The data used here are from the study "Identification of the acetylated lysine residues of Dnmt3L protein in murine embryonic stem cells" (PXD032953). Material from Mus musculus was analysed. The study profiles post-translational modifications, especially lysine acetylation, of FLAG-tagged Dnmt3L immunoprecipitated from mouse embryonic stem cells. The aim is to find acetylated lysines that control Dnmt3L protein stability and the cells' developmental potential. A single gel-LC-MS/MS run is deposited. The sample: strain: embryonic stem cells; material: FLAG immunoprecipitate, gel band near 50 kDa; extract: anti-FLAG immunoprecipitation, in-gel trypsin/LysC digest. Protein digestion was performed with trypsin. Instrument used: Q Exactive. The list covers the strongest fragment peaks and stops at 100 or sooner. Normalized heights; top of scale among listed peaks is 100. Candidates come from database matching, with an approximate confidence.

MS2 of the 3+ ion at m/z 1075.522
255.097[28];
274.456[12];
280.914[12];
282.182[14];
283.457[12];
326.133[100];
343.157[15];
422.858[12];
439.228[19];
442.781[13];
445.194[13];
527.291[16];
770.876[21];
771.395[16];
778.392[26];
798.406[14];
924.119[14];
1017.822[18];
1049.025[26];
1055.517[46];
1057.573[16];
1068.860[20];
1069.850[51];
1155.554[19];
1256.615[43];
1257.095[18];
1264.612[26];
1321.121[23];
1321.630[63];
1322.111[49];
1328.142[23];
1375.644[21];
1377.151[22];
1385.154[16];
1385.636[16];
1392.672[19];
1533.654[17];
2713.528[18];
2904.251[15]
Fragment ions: y5 = 527.291, y8 +PSS = 798.406, y14²⁺ = 770.876, y21²⁺ = 1155.554, y23²⁺ +DS = 1256.615, y24²⁺ +E = 1321.121, y25²⁺ +K = 1385.154, b4 = 343.157, precursor-NH3³⁺ = 1069.850, internal PAL = 282.182, y24²⁺ isotope = 1321.630
Best candidate: SSPALKEDSVDVVLEDC[Carbamidomethyl]KEPLS[Formyl]PSSPPTGR
Assignment confidence: very low, 25%
Runners-up: other, medium, 75%
Neutral mass: 3223.544 Da